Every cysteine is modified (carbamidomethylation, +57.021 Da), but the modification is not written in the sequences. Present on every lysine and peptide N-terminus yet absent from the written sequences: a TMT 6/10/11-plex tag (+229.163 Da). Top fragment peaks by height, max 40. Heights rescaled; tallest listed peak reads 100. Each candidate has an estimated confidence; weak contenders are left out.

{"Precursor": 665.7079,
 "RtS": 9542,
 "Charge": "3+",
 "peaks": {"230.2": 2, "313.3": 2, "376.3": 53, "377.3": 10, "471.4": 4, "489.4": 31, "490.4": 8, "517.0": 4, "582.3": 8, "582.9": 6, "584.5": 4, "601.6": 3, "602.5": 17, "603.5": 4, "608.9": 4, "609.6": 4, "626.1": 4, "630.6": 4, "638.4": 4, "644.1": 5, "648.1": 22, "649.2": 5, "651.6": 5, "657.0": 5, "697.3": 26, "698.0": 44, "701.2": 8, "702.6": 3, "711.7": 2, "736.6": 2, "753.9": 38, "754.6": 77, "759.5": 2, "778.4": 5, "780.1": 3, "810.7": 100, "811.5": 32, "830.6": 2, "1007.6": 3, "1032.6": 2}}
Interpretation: DLAMVASDMMVLLK (confidence 0.99)
Formula: C82[13C]8H157N17[15N]2O24S3 | Calculated mass: 1994.1020 Da | Mass error: -0.1 ppm | Protein: Retinoid-inducible serine carboxypeptidase (SCPEP1, Q9HB40) | Taxon: Homo sapiens | Measured neutral mass: 1994.102 Da
Annotated peaks: y1 (376.3); y2 (489.4); y3 (602.5); y4 (701.2); b5 (759.5); b6 (830.6); b8 (1032.6); b8^2 (517.0); b9^2 (582.3); b10^2 (648.1); b11^2 (697.3); b12^2 (753.9); b13^2 (810.7); y2-18 (471.4); y3-18 (584.5); y1 isotope (377.3); y2 isotope (490.4); y3 isotope (603.5)

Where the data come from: Sample: Homo sapiens. Proteins were proteolysed with trypsin. Data were collected with CID fragmentation on Orbitrap Fusion Lumos. MS2 resolution: low (0.5 m/z tolerance).